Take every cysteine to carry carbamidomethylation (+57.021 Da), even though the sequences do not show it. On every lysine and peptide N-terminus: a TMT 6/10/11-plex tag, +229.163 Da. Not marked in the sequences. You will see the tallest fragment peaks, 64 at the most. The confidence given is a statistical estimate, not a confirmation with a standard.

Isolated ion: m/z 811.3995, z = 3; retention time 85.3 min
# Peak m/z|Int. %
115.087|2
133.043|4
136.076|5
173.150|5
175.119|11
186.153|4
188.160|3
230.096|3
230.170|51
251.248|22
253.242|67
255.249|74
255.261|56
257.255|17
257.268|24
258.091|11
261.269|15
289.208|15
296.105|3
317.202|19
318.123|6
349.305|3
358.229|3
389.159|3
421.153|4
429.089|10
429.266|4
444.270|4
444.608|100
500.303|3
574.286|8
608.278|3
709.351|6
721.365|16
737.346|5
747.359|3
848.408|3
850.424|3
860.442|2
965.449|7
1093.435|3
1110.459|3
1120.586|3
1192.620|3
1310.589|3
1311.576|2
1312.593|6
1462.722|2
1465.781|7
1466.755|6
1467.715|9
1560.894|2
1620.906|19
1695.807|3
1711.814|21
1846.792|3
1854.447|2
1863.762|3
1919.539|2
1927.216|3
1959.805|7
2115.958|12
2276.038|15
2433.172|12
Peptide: SPCYIDKNCDITTACR, probability 99%
Calculated mass: 2431.1700 Da
Cleavages seen: 9 of 15
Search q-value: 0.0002
Assignments: y1 (175.119), y5 (608.278), y6 (721.365), y9 (1110.459), y10 (1467.715), y12 (1695.807), y12++ (848.408), y15 (2115.958), b1 (317.202), b3 (574.286), b4 (737.346), b5 (850.424), b6 (965.449), b10 (1711.814), y2-NH3 (318.123), y3-NH3 (389.159), y9-NH3 (1093.435), a1 (289.208), a4 (709.351), int PCY (421.153), int DKNC (747.359), imm. C(cam) (133.043), imm. Y (136.076), cleaved tag (230.170)

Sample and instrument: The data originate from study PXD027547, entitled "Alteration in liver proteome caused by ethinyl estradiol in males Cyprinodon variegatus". The sample originates from Cyprinodon variegatus. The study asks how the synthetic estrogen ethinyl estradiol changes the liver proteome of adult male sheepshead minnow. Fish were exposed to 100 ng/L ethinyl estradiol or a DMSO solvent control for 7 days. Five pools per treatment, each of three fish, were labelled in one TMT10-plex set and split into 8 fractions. Sample conditions: run type: fraction series; material: liver; sex: male; TMT mix: 5 ethinyl estradiol 100 ng/L pools and 5 solvent control (DMSO) pools; time: 7 days exposure. Proteins were digested with trypsin. The experiment used LTQ Orbitrap Elite as its mass spectrometer.